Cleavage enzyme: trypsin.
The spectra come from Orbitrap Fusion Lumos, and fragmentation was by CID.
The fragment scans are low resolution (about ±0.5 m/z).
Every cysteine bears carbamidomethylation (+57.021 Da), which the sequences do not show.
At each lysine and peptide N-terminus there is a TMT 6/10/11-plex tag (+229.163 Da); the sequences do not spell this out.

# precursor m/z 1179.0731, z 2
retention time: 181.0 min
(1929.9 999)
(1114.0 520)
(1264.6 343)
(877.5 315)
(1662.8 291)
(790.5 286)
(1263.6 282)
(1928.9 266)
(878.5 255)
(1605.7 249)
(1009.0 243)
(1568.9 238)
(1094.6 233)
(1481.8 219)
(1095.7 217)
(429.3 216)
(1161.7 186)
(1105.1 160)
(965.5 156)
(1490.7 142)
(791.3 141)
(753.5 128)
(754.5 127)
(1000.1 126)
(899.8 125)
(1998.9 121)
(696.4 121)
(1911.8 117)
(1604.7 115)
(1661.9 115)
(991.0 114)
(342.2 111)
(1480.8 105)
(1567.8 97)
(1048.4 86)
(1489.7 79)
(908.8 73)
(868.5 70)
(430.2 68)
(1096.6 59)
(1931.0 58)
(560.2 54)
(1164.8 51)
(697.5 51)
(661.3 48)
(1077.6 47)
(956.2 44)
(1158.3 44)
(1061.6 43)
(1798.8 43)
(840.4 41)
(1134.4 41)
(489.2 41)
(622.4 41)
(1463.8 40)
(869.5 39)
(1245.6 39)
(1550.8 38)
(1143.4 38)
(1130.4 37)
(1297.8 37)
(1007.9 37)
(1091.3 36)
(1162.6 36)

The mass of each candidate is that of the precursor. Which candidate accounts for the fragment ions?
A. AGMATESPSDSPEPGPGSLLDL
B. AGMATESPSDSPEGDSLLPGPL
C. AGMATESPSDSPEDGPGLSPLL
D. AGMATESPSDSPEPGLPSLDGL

(C)
Counting the matched b and y ions gives 12 for A, 14 for B, 19 for C and 12 for D.

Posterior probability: 0.99
Annotation: 342.2 y3; 429.3 y4; 696.4 y7; 753.5 y8; 868.5 y9; 1094.6 y11; 1480.8 y15; 1567.8 y16; 489.2 b3; 560.2 b4; 661.3 b5; 790.5 b6; 877.5 b7; 1061.6 b9; 1263.6 b11; 1489.7 b13; 1604.7 b14; 1661.9 b15; 1928.9 b18; 1463.8 y15-17; 1245.6 b11-18; 1798.8 b17-17; 430.2 y4+i; 697.5 y7+i; 791.3 b6+i; 869.5 y9+i